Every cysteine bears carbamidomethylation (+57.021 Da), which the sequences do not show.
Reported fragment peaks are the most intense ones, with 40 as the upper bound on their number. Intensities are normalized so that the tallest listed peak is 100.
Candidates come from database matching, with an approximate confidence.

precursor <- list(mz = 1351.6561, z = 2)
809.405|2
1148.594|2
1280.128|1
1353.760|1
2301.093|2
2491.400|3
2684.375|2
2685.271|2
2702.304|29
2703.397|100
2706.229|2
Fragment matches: y7 809.41 | y10 +PEL 1148.59 | y21 2301.09
Peptide: GSLGSPYAAADYTSVNPELGTLEDFK (0.60)

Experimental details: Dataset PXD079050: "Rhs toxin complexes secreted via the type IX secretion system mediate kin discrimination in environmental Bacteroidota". The sample was obtained from Chryseobacterium nematophagum. Conditions of this sample: material: culture supernatant (secreted proteins); time: overnight culture; extract: TCA precipitation. The enzyme used for digestion was trypsin. Acquired on timsTOF HT.